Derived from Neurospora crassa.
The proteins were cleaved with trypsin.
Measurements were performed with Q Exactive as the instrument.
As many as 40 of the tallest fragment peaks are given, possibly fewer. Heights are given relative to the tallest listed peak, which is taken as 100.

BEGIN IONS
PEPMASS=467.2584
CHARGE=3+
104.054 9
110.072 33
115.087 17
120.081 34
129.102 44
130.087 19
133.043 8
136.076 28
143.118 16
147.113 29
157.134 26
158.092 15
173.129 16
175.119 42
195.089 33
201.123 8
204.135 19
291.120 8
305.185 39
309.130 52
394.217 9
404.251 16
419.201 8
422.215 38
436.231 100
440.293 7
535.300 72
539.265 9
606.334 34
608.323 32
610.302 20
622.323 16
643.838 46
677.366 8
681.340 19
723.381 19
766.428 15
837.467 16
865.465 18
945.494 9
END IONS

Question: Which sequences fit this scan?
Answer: LANRGPNAAVGGFR (prob. 99%)

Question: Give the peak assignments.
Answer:
y1: 175.119
y4: 436.231
y5: 535.300
y6: 606.334
y7: 677.366
y10: 945.494
y12^2+: 608.323
y13^2+: 643.838
b7: 723.381
b9: 865.465
y1-NH3: 158.092
y4-NH3: 419.201
a2: 157.134
a9: 837.467
immonium F: 120.081

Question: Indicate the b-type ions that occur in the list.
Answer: b7 and b9.

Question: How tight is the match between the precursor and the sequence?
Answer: Referenced to the computed m/z of 467.2566, the error is +3.8 ppm.